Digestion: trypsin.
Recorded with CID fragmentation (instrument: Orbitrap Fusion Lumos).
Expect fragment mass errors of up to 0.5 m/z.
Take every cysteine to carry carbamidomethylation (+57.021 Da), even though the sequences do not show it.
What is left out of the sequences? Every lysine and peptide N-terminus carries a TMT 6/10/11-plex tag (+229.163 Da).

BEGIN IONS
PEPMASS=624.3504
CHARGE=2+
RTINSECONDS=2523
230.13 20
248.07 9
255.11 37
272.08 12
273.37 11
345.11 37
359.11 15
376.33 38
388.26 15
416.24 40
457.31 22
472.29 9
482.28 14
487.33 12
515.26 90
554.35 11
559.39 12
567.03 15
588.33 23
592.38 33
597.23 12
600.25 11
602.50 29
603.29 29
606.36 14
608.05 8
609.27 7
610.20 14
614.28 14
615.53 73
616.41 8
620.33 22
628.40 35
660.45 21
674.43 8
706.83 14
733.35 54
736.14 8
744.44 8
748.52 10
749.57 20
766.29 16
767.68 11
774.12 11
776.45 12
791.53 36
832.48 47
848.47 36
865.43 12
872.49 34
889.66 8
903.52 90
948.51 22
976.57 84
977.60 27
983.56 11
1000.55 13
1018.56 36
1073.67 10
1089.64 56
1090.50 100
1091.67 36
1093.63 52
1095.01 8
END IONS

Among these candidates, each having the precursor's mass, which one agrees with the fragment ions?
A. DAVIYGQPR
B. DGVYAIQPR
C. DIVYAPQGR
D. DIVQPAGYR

DAVIYGQPR, choice A.

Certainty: secure
Fragment assignments: 903.52: y8 | 515.26: b3 | 976.57: b7 | 615.53: parent-H2O^2+ | 733.35: y6 | 832.48: y7 | 416.24: b2 | 345.11: b1 | 791.53: b5 | 848.47: b6 | 628.40: b4 | 977.60: b7 isotope | 457.31: y4 | 948.51: a7 | 620.33: y5 | 388.26: a2 | 272.08: y2 | 487.33: a3 | 1073.67: b8